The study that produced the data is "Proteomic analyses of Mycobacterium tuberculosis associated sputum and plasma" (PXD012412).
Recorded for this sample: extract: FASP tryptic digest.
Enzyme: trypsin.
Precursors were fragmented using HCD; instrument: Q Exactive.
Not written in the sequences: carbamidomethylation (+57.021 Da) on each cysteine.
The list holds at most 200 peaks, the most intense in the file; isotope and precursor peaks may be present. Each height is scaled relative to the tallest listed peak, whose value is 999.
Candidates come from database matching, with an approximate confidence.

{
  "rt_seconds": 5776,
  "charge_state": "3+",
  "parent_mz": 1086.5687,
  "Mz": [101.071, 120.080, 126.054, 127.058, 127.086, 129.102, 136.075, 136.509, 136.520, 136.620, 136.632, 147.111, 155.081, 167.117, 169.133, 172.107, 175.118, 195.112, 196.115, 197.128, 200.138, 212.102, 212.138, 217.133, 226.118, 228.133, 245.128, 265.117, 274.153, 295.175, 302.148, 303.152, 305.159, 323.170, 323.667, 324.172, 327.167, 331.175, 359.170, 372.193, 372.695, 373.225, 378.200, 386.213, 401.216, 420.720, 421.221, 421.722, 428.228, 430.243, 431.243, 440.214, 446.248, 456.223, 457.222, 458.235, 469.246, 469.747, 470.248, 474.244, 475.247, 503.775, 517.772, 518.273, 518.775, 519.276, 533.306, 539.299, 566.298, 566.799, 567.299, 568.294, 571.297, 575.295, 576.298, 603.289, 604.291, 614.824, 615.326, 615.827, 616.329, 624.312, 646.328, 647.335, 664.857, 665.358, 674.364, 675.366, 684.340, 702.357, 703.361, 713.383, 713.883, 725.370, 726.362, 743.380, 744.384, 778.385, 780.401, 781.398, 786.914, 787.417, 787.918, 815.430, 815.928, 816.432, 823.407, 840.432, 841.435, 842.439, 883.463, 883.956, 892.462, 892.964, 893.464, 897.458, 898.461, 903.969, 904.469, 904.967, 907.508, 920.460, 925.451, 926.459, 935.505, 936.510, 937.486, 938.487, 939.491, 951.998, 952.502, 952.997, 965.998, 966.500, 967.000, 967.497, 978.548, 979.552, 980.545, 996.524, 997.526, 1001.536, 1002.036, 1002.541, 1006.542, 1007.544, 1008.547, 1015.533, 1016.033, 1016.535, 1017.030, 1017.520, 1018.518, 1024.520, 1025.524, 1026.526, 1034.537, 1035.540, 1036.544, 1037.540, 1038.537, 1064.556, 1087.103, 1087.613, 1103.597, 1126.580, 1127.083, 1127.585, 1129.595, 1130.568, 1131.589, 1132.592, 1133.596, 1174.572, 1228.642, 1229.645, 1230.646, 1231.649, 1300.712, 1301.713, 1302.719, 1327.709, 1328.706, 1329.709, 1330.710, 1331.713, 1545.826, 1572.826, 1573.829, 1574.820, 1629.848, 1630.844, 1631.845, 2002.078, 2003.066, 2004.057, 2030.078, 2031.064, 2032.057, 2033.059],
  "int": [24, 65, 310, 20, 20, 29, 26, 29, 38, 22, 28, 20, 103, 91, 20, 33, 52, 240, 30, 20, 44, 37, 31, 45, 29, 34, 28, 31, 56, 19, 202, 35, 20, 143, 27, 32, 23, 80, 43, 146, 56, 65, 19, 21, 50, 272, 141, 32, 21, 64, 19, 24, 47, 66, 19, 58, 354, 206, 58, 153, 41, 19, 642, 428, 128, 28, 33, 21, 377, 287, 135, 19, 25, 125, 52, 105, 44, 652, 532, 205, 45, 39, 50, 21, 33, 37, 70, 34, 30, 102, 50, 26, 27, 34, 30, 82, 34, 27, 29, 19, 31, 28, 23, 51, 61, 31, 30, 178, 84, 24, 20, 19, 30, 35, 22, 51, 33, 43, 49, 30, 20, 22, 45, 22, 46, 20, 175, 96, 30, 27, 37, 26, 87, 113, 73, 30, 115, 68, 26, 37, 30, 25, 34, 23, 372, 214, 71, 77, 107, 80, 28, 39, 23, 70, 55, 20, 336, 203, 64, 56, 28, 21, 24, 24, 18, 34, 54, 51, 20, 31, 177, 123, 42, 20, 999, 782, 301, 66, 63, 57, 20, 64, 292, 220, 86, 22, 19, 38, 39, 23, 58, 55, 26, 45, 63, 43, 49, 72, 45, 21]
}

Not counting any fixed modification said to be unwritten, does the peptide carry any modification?
No, there is none to report.

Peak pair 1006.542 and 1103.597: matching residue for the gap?
The gap is 97.055, which matches proline (P), residue mass 97.053.

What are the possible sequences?
RGPYPPGPLAPPQPFGPGFVPPPPPPPYGPGR (confidence 99%)

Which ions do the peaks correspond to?
imm Q = 101.07 | imm F = 120.08 | int(GP-28) = 127.09 | imm Y = 136.08 | int(GP) = 155.08 | int(PP-28) = 167.12 | int(VP-28) = 169.13 | y1 = 175.12 | int(PP) = 195.11 | int(PP) isotope = 196.12 | int(VP) = 197.13 | int(GPG) = 212.10 | int(PF-28) = 217.13 | int(PQ) = 226.12 | int(PF) = 245.13 | int(PFG) = 302.15 | int(PFG) isotope = 303.15 | int(PPQ) = 323.17 | y6(2+) = 323.67 | int(PPQ) isotope = 324.17 | int(FGPG) = 359.17 | y7(2+) = 372.19 | y7(2+) isotope = 372.70 | y4 = 386.21 | int(PGFV) = 401.22 | y8(2+) = 420.72 | y8(2+) isotope = 421.22 | y8(2+) 2nd isotope = 421.72 | a4 = 446.25 | int(PFGPG) = 456.22 | int(PFGPG) isotope = 457.22 | y9(2+) = 469.25 | y9(2+) isotope = 469.75 | y9(2+) 2nd isotope = 470.25 | b4 = 474.24 | b4 isotope = 475.25 | b10(2+) = 503.78 | y10(2+) = 517.77 | y10(2+) isotope = 518.27 | y10(2+) 2nd isotope = 518.78 | y10(2+) 3rd isotope = 519.28 | int(PPGPLA) = 533.31 | y11(2+) = 566.30 | y11(2+) isotope = 566.80 | y11(2+) 2nd isotope = 567.30 | b5 = 571.30 | int(PFGPGF) = 603.29 | int(PFGPGF) isotope = 604.29 | y12(2+) = 614.82 | y12(2+) isotope = 615.33 | y12(2+) 2nd isotope = 615.83 | y12(2+) 3rd isotope = 616.33 | int(PPQPFG) = 624.31 | y6 = 646.33 | y6 isotope = 647.34 | b13(2+) = 664.86 | b13(2+) isotope = 665.36 | b14(2+) = 713.38 | b14(2+) isotope = 713.88 | b7 = 725.37 | y7 = 743.38 | y7 isotope = 744.38 | b15(2+) = 786.91 | b15(2+) isotope = 787.42 | b15(2+) 2nd isotope = 787.92 | b16(2+) = 815.43 | b16(2+) isotope = 815.93 | b16(2+) 2nd isotope = 816.43 | y8-17 = 823.41 | y8 = 840.43 | y8 isotope = 841.44 | y8 2nd isotope = 842.44 | b18-18(2+) = 883.46 | b18(2+) = 892.46 | b18(2+) isotope = 892.96 | b18(2+) 2nd isotope = 893.46 | a9 = 907.51 | y9-17 = 920.46 | b9 = 935.51 | b9 isotope = 936.51 | y9 = 937.49 | y9 isotope = 938.49 | y9 2nd isotope = 939.49 | b19(2+) = 966.00 | b19(2+) isotope = 966.50 | b19(2+) 2nd isotope = 967.00 | b19(2+) 3rd isotope = 967.50 | a10 = 978.55 | a10 isotope = 979.55 | b10 = 1006.54 | b10 isotope = 1007.54 | b10 2nd isotope = 1008.55 | b20(2+) = 1015.53 | b20(2+) isotope = 1016.03 | b20(2+) 2nd isotope = 1016.54 | b20(2+) 3rd isotope = 1017.03 | y10-17 = 1017.52 | y10-17 isotope = 1018.52 | y10 = 1034.54 | y10 isotope = 1035.54 | y10 2nd isotope = 1036.54 | y10 3rd isotope = 1037.54 | b11 = 1103.60 | y22(2+) = 1126.58 | y22(2+) isotope = 1127.08 | y22(2+) 2nd isotope = 1127.59 | y11 = 1131.59 | y11 isotope = 1132.59 | y11 2nd isotope = 1133.60 | y12 = 1228.64 | y12 isotope = 1229.65 | y12 2nd isotope = 1230.65 | y12 3rd isotope = 1231.65 | a13 = 1300.71 | a13 isotope = 1301.71 | a13 2nd isotope = 1302.72 | y13 = 1327.71 | b13 = 1328.71 | b13 isotope = 1329.71 | b13 2nd isotope = 1330.71 | b13 3rd isotope = 1331.71 | b15 = 1572.83 | b15 isotope = 1573.83 | b15 2nd isotope = 1574.82 | b16 = 1629.85 | b16 isotope = 1630.84 | b16 2nd isotope = 1631.85

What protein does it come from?
Submaxillary gland androgen-regulated protein 3B (SMR3B, P02814, Homo sapiens), residues 27 to 58.

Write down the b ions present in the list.
b4, b5, b7, b9, b10, b11, b13, b14, b15, b16, b18, b19 and b20.